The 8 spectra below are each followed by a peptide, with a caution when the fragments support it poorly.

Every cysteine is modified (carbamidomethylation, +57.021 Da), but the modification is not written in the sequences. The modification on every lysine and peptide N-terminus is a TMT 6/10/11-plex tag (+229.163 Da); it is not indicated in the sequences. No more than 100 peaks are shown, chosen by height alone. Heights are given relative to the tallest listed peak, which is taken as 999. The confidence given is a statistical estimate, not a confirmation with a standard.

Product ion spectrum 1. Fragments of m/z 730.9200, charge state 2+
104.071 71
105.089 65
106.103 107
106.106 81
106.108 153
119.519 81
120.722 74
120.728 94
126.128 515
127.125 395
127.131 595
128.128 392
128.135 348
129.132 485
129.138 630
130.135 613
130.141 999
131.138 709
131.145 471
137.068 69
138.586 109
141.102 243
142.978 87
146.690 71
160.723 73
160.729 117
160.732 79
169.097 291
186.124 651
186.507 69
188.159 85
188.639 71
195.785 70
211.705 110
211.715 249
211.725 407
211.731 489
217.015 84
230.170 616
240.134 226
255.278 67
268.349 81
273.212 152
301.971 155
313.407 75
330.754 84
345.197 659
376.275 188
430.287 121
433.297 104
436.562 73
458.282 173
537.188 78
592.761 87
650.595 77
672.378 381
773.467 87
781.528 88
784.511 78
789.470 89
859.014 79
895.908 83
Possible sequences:
#1 DIVDLNEGK (confidence 0.65)
Peak annotations:
m/z 126.13: reporter
m/z 127.13: reporter
m/z 127.13: reporter
m/z 128.13: reporter
m/z 128.14: reporter
m/z 129.13: reporter
m/z 129.14: reporter
m/z 130.14: reporter
m/z 130.14: reporter
m/z 131.14: reporter
m/z 131.15: reporter
m/z 230.17: intact tag
m/z 345.20: b1
m/z 376.28: y1
m/z 430.29: a2
m/z 433.30: y2
m/z 458.28: b2
m/z 672.38: b4
m/z 789.47: y5

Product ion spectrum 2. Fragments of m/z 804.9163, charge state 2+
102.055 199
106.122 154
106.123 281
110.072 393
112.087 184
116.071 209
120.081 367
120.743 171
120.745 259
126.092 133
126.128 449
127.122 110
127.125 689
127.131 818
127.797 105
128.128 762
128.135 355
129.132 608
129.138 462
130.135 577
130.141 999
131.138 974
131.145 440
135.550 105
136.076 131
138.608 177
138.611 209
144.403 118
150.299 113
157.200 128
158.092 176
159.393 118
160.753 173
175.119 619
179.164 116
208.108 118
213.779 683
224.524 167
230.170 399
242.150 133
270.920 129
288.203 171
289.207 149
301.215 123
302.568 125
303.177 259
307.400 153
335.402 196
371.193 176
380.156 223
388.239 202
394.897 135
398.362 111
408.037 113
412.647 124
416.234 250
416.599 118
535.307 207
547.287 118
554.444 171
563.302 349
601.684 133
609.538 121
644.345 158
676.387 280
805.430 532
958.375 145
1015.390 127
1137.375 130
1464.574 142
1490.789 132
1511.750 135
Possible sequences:
#1 GEFIELQMEQR (confidence 0.70)
Peak annotations:
m/z 102.06: immonium E
m/z 112.09: immonium R-NH3
m/z 120.08: immonium F
m/z 126.13: reporter
m/z 127.12: reporter
m/z 127.13: reporter
m/z 127.13: reporter
m/z 128.13: reporter
m/z 128.14: reporter
m/z 129.13: reporter
m/z 129.14: reporter
m/z 130.14: reporter
m/z 130.14: reporter
m/z 131.14: reporter
m/z 131.15: reporter
m/z 158.09: y1-NH3
m/z 175.12: y1
m/z 230.17: intact tag
m/z 303.18: y2
m/z 371.19: internal-ELQ
m/z 388.24: a2
m/z 416.23: b2
m/z 535.31: a3
m/z 563.30: b3
m/z 676.39: b4

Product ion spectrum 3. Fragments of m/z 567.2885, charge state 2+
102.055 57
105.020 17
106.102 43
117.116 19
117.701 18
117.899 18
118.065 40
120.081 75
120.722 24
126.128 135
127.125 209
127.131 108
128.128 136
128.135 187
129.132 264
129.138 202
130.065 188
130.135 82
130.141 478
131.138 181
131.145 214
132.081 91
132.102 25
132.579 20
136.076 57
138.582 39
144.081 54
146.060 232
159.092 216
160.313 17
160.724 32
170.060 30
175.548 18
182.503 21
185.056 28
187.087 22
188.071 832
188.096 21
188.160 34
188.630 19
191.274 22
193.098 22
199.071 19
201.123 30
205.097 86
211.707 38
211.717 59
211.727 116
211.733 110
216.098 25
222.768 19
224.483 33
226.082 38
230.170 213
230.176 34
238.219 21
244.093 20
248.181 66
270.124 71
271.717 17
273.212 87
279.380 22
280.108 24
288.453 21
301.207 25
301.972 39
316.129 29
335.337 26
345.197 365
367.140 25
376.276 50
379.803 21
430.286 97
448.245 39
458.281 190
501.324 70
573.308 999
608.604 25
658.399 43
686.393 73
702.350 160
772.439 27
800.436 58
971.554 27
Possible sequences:
#1 DLDLNEW (confidence 0.85)
Modified residues: only the fixed ones
Protein match: Nucleolar complex protein 2 (Noc2, Q9VIF0)
Stretches of unproven order: none
Peak annotations:
m/z 102.06: immonium E
m/z 126.13: reporter
m/z 127.13: reporter
m/z 127.13: reporter
m/z 128.13: reporter
m/z 128.14: reporter
m/z 129.13: reporter
m/z 129.14: reporter
m/z 130.14: reporter
m/z 130.14: reporter
m/z 131.14: reporter
m/z 131.15: reporter
m/z 159.09: immonium W
m/z 187.09: y1-H2O
m/z 205.10: y1
m/z 230.17: intact tag
m/z 316.13: y2-H2O
m/z 345.20: b1
m/z 430.29: a2
m/z 458.28: b2
m/z 573.31: b3
m/z 658.40: a4
m/z 686.39: b4
m/z 772.44: a5
m/z 800.44: b5

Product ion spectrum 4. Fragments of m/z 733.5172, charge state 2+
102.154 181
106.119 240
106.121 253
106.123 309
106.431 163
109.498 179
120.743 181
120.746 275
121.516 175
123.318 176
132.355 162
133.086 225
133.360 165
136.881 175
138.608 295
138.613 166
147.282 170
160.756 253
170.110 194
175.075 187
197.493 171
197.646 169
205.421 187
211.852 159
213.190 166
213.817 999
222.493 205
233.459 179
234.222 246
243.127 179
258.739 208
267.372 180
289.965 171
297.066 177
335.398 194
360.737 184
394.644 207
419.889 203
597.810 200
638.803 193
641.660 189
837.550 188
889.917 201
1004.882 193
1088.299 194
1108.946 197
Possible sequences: unidentified

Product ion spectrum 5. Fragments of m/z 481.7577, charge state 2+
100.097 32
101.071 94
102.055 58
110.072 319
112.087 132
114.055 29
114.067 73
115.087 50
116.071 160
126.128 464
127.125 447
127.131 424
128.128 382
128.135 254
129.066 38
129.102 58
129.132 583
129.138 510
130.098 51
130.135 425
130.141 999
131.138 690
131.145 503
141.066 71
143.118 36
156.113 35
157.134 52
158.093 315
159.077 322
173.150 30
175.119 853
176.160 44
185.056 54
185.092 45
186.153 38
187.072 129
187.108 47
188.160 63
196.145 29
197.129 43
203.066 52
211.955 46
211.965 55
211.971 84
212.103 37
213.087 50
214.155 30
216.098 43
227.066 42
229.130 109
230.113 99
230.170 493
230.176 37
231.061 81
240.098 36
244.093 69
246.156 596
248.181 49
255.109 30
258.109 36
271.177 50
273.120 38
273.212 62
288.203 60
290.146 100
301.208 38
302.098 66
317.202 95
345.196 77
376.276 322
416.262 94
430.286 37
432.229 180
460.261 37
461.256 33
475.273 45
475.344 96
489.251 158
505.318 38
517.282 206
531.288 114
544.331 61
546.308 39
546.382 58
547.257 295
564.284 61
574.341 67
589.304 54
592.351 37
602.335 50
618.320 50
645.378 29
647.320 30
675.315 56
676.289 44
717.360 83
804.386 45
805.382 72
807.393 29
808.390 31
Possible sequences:
#1 DSGIDAR (confidence 0.80)
Peak annotations:
m/z 112.09: immonium R-NH3
m/z 126.13: reporter
m/z 127.13: reporter
m/z 127.13: reporter
m/z 128.13: reporter
m/z 128.14: reporter
m/z 129.13: reporter
m/z 129.14: reporter
m/z 130.14: reporter
m/z 130.14: reporter
m/z 131.14: reporter
m/z 131.15: reporter
m/z 158.09: y1-NH3
m/z 175.12: y1
m/z 229.13: y2-NH3
m/z 230.17: intact tag
m/z 246.16: y2
m/z 317.20: a1
m/z 345.20: b1
m/z 432.23: b2
m/z 461.26: a3
m/z 489.25: b3
m/z 531.29: y5
m/z 574.34: a4
m/z 602.34: b4
m/z 618.32: y6
m/z 717.36: b5

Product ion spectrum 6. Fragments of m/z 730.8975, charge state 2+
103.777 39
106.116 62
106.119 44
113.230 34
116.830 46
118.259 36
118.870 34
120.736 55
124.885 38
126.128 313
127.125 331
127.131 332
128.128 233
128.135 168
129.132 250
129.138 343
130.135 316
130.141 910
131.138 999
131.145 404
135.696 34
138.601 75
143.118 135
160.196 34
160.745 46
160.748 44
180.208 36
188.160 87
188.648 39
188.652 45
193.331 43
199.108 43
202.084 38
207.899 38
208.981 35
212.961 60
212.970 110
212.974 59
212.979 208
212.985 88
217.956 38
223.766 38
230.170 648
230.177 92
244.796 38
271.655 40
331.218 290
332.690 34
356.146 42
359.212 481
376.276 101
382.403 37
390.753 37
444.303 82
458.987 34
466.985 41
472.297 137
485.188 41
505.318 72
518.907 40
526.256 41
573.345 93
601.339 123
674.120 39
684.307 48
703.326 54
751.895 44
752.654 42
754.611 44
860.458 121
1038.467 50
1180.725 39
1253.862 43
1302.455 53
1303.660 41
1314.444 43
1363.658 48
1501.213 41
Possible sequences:
#1 EIEPEEEK (confidence 0.55)
Peak annotations:
m/z 126.13: reporter
m/z 127.13: reporter
m/z 127.13: reporter
m/z 128.13: reporter
m/z 128.14: reporter
m/z 129.13: reporter
m/z 129.14: reporter
m/z 130.14: reporter
m/z 130.14: reporter
m/z 131.14: reporter
m/z 131.15: reporter
m/z 230.17: intact tag
m/z 331.22: a1
m/z 356.15: internal-EPE
m/z 359.21: b1
m/z 376.28: y1
m/z 444.30: a2
m/z 472.30: b2
m/z 485.19: internal-EPEE
m/z 505.32: y2
m/z 573.35: a3
m/z 601.34: b3
m/z 860.46: y5

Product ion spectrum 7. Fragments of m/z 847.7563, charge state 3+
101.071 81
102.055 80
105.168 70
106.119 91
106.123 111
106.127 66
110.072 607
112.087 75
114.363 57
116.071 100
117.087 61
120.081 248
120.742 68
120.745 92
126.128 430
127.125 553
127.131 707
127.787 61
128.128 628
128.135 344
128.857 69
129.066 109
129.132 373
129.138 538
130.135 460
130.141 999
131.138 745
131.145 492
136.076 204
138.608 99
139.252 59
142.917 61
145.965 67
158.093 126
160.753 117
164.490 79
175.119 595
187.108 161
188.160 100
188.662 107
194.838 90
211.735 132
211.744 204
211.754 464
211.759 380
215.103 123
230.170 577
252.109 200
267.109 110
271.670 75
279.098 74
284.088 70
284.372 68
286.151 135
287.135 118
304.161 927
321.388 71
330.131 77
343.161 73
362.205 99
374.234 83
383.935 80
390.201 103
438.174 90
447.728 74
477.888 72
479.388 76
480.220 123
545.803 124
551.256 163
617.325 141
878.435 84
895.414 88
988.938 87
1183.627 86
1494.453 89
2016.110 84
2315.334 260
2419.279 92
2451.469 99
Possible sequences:
#1 CKVEDQVDDVYDVVDER (confidence 0.90)
Modified residues: only the fixed ones
Protein match: DNA polymerase alpha catalytic subunit (PolA1, P26019)
Stretches of unproven order: V3-D5, Q6-V10, Y11-D12, V13-D15
Peak annotations:
m/z 101.07: immonium Q
m/z 102.06: immonium E
m/z 112.09: immonium R-NH3
m/z 126.13: reporter
m/z 127.13: reporter
m/z 127.13: reporter
m/z 128.13: reporter
m/z 128.14: reporter
m/z 129.13: reporter
m/z 129.14: reporter
m/z 130.14: reporter
m/z 130.14: reporter
m/z 131.14: reporter
m/z 131.15: reporter
m/z 136.08: immonium Y
m/z 158.09: y1-NH3
m/z 175.12: y1
m/z 230.17: intact tag
m/z 286.15: y2-H2O
m/z 287.14: y2-NH3
m/z 304.16: y2
m/z 330.13: internal-VDD
m/z 343.16: internal-DQV
m/z 362.21: a1
m/z 374.23: b2^2
m/z 390.20: b1
m/z 545.80: b5^2
m/z 617.33: y5
m/z 895.41: y7

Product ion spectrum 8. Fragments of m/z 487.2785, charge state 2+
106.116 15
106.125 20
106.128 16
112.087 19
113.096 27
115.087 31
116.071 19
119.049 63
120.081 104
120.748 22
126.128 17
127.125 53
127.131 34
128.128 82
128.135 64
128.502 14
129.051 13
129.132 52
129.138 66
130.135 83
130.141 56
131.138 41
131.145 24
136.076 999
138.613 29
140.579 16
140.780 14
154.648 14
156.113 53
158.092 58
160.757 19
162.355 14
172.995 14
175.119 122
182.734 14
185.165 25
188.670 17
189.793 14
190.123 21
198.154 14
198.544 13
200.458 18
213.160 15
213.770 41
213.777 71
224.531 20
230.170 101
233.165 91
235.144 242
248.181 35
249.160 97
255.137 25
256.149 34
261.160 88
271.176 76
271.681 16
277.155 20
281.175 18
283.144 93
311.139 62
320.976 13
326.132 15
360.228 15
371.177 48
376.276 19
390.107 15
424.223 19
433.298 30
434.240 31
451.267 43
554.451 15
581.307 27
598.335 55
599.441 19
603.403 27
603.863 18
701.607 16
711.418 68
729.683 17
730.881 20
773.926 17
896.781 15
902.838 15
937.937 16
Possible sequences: no peptide assigned

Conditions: organism=Drosophila melanogaster. Sample conditions: material: whole embryos; time: 3-5 h after egg laying (post-MZT); extract: iPOND streptavidin pull-down of EdU-labelled nascent chromatin; multiplexed conditions: EdU pulse and thymidine chase replicates. Proteins were proteolysed with trypsin. The technique used to fragment the peptides was HCD.